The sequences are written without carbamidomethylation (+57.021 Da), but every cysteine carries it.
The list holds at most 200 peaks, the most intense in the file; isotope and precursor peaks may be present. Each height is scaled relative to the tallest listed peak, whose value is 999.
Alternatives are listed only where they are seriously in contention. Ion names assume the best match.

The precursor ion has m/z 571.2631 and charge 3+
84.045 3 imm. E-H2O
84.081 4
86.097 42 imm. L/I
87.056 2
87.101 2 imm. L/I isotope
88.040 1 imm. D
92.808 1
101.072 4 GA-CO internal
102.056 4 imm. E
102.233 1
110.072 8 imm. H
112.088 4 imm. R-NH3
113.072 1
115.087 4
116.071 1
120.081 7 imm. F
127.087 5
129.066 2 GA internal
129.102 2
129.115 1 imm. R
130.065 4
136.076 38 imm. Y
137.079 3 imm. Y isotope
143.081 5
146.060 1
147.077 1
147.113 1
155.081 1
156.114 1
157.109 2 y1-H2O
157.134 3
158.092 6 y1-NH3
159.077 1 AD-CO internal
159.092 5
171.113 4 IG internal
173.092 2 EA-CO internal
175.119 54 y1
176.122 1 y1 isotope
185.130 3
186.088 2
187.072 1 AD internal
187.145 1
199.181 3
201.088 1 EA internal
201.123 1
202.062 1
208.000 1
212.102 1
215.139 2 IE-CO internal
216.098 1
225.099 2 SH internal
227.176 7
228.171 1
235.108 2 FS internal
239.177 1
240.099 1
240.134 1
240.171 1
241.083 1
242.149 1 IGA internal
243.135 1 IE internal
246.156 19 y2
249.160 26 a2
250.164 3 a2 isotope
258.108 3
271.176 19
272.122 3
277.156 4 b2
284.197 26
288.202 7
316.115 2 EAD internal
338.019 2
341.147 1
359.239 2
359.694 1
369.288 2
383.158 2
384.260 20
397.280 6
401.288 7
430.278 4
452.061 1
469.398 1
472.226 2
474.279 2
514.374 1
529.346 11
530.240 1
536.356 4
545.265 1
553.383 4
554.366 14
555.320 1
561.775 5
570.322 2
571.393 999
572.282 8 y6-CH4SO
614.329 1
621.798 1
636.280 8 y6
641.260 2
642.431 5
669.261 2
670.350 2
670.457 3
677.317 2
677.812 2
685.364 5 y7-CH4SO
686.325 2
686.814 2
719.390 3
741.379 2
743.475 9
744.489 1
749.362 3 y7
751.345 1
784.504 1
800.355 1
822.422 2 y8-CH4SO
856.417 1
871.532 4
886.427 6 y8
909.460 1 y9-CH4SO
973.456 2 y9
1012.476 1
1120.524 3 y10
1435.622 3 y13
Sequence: YIEADFSHIGAM[Oxidation]DAR (prob. 99%)
Modifications: oxidation on M12
Chemical formula: C74H110N20O25S
Theoretical neutral mass: 1710.7672 Da
Share of listed intensity explained: 19%
Bond coverage: 8 of 14
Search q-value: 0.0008
Source protein: Adenine phosphoribosyltransferase (apt, Q04633)
Position in protein: 49-63
Observed mass: 1710.767 Da
Residues whose order the peaks leave open: Y1-I2, E3-D5, G10-D13

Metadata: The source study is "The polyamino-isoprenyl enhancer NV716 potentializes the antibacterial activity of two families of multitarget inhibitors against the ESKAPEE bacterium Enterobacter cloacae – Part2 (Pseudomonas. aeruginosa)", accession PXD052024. The sample is from Pseudomonas aeruginosa BWHPSA046. The sample: strain: PAO1; material: total cell lysate; extract: streptavidin enrichment of desthiobiotin-clicked proteins. The digesting enzyme was trypsin. Mass spectrometer: Q Exactive Plus. Where isotope peaks gave a fragment's charge, it was converted to its singly charged m/z.